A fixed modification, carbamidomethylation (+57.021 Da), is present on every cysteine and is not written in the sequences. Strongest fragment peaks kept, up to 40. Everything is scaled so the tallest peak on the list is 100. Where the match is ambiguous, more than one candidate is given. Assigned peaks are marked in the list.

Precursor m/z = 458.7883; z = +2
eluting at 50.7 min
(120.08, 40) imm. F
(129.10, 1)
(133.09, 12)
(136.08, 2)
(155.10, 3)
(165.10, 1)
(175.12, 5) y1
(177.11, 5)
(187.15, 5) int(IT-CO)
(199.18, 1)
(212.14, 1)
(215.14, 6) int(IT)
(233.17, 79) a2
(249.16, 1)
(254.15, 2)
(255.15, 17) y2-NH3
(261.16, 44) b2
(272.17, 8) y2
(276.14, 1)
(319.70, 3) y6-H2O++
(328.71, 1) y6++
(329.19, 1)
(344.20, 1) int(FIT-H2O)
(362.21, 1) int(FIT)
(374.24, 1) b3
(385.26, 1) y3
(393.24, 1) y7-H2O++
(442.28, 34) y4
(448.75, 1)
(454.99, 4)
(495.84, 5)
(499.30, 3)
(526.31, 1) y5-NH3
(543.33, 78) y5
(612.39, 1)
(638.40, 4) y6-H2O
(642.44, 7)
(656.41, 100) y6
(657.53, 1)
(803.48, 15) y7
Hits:
1) LFITGLPR | 99%
Modifications: none | Elemental formula: C44H73N11O10 | Calculated monoisotopic mass: 915.5542 Da | Error: +8.6 ppm | Intensity explained: 89% | Backbone bonds with an ion: 7 of 7 | Protein's organism: Homo sapiens | Order not fixed by the main ion series: none

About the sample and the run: This sample is of Homo sapiens origin. Tandem mass spectra were obtained by HCD.